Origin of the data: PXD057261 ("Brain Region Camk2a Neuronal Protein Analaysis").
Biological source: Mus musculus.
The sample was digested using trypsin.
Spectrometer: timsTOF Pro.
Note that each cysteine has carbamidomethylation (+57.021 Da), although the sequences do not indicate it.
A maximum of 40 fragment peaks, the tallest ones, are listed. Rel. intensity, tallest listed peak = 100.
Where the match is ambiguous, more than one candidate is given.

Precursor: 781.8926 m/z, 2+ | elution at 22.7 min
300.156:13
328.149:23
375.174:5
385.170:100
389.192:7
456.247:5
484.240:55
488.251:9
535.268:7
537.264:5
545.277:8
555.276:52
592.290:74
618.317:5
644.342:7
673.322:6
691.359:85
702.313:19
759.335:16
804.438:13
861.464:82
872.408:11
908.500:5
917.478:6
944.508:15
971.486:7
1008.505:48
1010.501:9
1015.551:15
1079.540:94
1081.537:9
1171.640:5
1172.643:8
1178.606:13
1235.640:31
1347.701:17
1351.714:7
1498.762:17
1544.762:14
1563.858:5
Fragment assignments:
- y5, 535.268
- y6, 592.290
- y7, 691.359
- y8, 804.438
- y9, 861.464
- y10, 1008.505
- y11, 1079.540
- y12, 1178.606
- y13, 1235.640
- y13^2, 618.317
- b3, 328.149
- b4, 385.170
- b5, 484.240
- b6, 555.276
- b7, 702.313
- b8, 759.335
- b9, 872.408
- b10, 971.486
- y10-CH4SO, 944.508
- b6-H2O, 537.264
- b11-H2O, 1010.501
- a3, 300.156
- a5, 456.247
Leading candidate: [Formyl]-ADIGVAM[Oxidation]GIVGSDVSK
Conf.: probable, 85%
Alternatives: none
Mods: formylation on the N-terminus and oxidation on M7; Share of listed intensity explained: 84%; Cleavages seen: 9 of 15; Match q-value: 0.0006; From protein: Sodium/potassium-transporting ATPase subunit alpha-1 (Atp1a1, Q8VDN2); Position in protein: 728-743; Observed mass: 1561.771 Da